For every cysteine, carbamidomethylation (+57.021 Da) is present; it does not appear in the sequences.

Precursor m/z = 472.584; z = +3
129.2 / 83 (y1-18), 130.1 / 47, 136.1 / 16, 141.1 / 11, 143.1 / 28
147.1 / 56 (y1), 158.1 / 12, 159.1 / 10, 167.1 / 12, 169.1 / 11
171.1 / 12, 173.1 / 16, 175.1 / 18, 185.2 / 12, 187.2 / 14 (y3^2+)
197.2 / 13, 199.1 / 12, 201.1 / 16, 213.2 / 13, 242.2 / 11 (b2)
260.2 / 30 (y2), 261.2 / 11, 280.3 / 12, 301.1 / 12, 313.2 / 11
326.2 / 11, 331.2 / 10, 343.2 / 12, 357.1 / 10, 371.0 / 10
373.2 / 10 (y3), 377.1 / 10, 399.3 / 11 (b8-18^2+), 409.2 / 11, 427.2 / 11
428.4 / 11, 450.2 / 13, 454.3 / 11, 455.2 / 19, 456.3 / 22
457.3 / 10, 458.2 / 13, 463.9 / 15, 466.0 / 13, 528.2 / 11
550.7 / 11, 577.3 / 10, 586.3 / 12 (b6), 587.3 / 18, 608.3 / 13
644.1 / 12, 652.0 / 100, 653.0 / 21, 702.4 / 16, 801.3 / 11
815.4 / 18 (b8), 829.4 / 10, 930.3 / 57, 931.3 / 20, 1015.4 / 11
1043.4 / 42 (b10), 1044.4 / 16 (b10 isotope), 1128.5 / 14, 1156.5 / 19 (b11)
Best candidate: KIGN[Deamidated]GN[Deamidated]DNVEILK 0.80 / KIGN[Deamidated]GNDN[Deamidated]VEILK 0.15

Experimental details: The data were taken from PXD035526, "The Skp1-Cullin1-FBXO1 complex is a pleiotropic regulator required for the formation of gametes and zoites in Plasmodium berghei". The sample originates from Plasmodium berghei anka. The sample: strain: ANKA; extract: anti-HA co-immunoprecipitation. Expect fragment mass errors of up to 0.5 m/z.